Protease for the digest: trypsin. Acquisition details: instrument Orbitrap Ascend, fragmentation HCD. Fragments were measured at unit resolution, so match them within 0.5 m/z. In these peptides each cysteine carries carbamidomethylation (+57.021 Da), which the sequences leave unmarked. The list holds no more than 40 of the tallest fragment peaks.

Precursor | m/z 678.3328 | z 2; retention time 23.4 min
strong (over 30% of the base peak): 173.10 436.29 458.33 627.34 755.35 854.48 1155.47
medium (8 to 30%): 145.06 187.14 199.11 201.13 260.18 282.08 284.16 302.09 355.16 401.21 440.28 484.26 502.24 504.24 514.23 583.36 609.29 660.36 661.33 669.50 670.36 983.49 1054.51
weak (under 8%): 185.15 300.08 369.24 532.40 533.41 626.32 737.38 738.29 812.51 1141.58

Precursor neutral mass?
Multiplying (m/z − 1.00728) by 2 gives a neutral mass of 1354.651 Da.

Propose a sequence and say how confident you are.
TVTAEVQPQCGR(+10) (0.99)

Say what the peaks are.
mz,ion
173.10,a2
185.15,y1
201.13,b2
284.16,b3-H2O
302.09,b3
355.16,b4-H2O
484.26,b5-H2O
502.24,b5
583.36,b6-H2O
609.29,y5-H2O
627.34,y5
669.50,precursor-H2O++
737.38,y6-H2O
738.29,y6-NH3
755.35,y6
854.48,y7
983.49,y8
1054.51,y9
1155.47,y10

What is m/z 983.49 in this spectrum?
You are looking at y8 at m/z 983.49, which corresponds to the last 8 residues (EVQPQCGR), charge 1+.